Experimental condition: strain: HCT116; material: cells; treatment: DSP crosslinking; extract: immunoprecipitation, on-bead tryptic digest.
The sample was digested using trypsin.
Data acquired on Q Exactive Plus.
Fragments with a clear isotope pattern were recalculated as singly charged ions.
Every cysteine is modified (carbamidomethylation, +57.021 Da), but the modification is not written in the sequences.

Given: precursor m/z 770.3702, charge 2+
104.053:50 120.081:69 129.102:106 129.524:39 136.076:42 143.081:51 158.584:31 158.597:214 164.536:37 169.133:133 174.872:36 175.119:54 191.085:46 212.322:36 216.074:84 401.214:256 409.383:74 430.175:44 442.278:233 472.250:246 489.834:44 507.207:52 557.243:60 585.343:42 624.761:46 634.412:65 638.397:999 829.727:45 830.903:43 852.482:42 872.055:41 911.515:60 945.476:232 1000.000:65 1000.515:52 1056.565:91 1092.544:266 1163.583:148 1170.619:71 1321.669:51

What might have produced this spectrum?
SMSAAFCSLLAPER
Posterior probability: 99%

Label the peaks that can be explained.
104.053  immonium M
120.081  immonium F
175.119  y1
191.085  a2
401.214  y3
430.175  b5-H2O
472.250  y4
585.343  y5
945.476  y8
1092.544  y9
1163.583  y10
1321.669  y12

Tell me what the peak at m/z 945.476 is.
The signal at m/z 945.476 is annotated y8: the last 8 residues (CSLLAPER), charge 1+.